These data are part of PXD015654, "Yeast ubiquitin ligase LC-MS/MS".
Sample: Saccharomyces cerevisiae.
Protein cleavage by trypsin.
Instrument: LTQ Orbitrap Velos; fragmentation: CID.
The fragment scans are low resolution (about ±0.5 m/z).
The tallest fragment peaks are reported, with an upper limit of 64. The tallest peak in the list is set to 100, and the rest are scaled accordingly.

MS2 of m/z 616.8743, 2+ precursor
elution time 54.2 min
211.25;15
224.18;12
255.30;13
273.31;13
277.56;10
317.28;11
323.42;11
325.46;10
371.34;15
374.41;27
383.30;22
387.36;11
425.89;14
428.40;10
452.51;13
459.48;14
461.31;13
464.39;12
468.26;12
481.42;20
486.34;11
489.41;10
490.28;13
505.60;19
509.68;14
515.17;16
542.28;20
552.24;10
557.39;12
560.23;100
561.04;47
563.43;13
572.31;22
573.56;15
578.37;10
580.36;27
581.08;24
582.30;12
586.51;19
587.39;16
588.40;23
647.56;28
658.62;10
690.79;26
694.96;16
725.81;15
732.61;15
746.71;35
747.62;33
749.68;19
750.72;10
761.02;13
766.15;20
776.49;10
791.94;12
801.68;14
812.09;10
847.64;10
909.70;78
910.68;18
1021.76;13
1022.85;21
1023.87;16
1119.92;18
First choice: IPLYVYLFAK(+6.02) (prob. 0.99)
Elemental formula: C58[13C]6H95N11O13; Mass error: +2.3 ppm; Explained intensity: 26%; Bond coverage: 7 of 9; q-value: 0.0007; From protein: Zinc-regulated transporter 1 (ZRT1, P32804); Measured neutral mass: 1231.734 Da; Order taken from the database: F8-K10
Matched peaks: 211.25 -> b2+, 371.34 -> y3+, 459.48 -> a4+, 586.51 -> b5+, 647.56 -> y5+, 746.71 -> y6+, 749.68 -> b6+, 750.72 -> b6+ isotope, 909.70 -> y7+, 910.68 -> y7+ isotope, 1022.85 -> y8+, 1023.87 -> y8+ isotope, 1119.92 -> y9+